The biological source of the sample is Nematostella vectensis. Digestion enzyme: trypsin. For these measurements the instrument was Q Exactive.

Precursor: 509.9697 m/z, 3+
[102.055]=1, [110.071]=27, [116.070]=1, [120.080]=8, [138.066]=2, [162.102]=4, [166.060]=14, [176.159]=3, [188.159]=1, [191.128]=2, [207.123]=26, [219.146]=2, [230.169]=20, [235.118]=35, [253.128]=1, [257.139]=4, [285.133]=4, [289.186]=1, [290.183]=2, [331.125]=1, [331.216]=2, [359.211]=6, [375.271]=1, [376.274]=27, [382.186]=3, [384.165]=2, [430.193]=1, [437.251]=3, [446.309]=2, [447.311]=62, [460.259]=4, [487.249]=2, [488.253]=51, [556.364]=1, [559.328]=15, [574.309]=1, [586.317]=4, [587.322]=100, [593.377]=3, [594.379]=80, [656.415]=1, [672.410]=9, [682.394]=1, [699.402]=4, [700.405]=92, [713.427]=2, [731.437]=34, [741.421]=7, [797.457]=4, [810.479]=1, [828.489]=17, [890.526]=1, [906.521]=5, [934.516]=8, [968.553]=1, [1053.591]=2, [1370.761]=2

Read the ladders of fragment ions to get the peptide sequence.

The precursor appears at m/z 509.9697 with charge 3+; its neutral mass is 1526.887 Da.

y series, C-terminal end first, starting from the mass of water plus a proton (19.018):
y1 376.274: +357.256 = K(+229.16)
y2 447.311: +71.037 = A
y3 594.379: +147.068 = F
y4 731.437: +137.058 = H
y5 828.489: +97.052 = P
How far from the last y ion to MH+? 699.41 = unidentified residues

Stepping through the b ions from the N-terminus, beginning from a proton (1.007):
b1 359.211: +358.204 = E with the terminal +229.16
b2 488.253: +129.042 = E
b3 587.322: +99.069 = V
b4 700.405: +113.083 = L/I
b5 797.457: +97.052 = P
b6 934.516: +137.059 = H
The last b ion falls 575.37 short of MH+ minus water, which corresponds to unidentified residues

It matches [+229.1629]-EEVIPHFAK[+229.1629], which is 1526.886 Da by calculation. The masses do not tell L from I, so that choice is not read from the ladders.

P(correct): 0.99
Annotated peaks:
102.055 → E immonium
110.071 → H immonium
120.080 → F immonium
207.123 → int. PH-CO
230.169 → intact tag
235.118 → int. PH
257.139 → int. HF-CO
285.133 → int. HF
331.216 → a1
359.211 → b1
376.274 → y1
382.186 → int. PHF
447.311 → y2
460.259 → a2
488.253 → b2
559.328 → a3
587.322 → b3
594.379 → y3
672.410 → a4
682.394 → b4-H2O
700.405 → b4
713.427 → y4-H2O
731.437 → y4
797.457 → b5
828.489 → y5
906.521 → a6
934.516 → b6